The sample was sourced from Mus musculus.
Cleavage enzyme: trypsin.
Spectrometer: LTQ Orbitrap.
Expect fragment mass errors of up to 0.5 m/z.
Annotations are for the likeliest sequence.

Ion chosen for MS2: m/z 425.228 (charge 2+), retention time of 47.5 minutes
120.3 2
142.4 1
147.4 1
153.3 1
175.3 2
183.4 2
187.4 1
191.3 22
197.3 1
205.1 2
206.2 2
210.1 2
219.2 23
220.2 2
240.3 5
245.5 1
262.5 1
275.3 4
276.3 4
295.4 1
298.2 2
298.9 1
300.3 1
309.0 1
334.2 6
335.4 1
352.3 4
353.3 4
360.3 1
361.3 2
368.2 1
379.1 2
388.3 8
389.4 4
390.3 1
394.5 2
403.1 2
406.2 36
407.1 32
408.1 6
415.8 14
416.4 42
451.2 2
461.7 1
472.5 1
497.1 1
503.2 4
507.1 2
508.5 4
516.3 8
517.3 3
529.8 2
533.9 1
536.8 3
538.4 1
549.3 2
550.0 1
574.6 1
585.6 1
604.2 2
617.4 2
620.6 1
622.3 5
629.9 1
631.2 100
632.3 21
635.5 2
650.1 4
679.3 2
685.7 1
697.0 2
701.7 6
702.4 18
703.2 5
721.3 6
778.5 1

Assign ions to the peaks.
y2 +SK[Label:13C(6)] at 240.3, y3 +I at 353.3, y4 +Y at 516.3, y5 +D at 631.2, y6 +A at 702.4, b2 +FA at 219.2, b3 +D at 334.2, b6-H2O at 679.3, a2 at 191.3, precursor-H2O++ at 416.4, y4 M+1 at 517.3, y5 M+1 at 632.3, y6 M+1 at 703.2

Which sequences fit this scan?
FADYISK[Label:13C(6)] (near certain)

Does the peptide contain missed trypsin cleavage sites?
No missed cleavages.

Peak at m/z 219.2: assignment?
The m/z 219.2 peak is b2, meaning the first 2 residues (FA), charge 1+.

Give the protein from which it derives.
PRA1 family protein 3 (Arl6ip5, Q8R5J9), residues 179 to 185.

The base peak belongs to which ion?
It is y5 at m/z 631.2: the last 5 residues (DYISK), charge 1+.